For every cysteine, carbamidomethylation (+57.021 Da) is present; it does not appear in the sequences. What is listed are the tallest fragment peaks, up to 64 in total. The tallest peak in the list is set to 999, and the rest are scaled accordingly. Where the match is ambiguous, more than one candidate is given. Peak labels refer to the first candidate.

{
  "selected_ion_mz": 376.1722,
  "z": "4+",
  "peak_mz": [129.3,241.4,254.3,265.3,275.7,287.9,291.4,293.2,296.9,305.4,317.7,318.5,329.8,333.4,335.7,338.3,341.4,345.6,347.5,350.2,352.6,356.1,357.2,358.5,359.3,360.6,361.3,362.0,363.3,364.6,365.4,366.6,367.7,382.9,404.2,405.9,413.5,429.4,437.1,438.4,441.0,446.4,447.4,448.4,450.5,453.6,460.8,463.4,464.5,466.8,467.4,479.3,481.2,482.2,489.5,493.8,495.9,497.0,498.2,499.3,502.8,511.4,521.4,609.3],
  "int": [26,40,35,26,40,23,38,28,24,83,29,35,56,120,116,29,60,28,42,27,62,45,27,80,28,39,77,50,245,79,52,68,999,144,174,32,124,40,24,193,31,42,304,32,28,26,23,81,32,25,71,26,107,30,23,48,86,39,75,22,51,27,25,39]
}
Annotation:
* 305.4 = b5++
* 333.4 = y5++
* 382.9 = y6++
* 413.5 = y3+
* 438.4 = y7-H2O++
* 447.4 = y7++
* 481.2 = b4+
* 482.2 = b4+ M+1
Top candidate: DHLDQEVDHHEK
P(correct): 99%
PTMs: none; Precursor mass error: +0.2 ppm; Matched intensity: 23%; Bond coverage: 5 of 11; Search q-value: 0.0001; Neutral mass: 1500.660 Da; Stretches of unproven order: D1-D4, D8-H9, H10-K12

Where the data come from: Sample species: Magallana gigas. Cleaved with trypsin. Expect fragment mass errors of up to 0.5 m/z.